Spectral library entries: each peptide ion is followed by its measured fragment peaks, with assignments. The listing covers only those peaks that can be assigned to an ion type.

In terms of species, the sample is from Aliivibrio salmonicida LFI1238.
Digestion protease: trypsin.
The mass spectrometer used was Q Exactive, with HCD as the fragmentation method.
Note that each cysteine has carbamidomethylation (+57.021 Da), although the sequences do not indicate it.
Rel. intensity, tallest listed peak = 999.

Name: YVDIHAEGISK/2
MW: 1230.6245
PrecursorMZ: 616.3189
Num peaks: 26
86.097 324 imm(L/I)
102.055 85 imm(E)
110.071 350 imm(H)
129.102 360 y1-H2O+
130.086 222 y1-NH3+
136.076 999 imm(Y)
147.113 319 y1+
173.092 85 internal-AE-CO
201.087 136 internal-AE
201.123 107 internal-IS
209.103 80 internal-HA
216.134 97 y2-H2O+
234.144 311 y2+
235.144 897 a2+
263.139 203 b2+
366.176 69 internal-DIH
371.197 205 y7++
378.165 362 b3+
404.249 82 y4+
427.740 113 y8++
485.253 111 y9++
533.292 88 y5+
534.788 63 y10++
604.329 202 y6+
741.388 243 y7+
969.498 144 y9+
Chance of being right: 0.99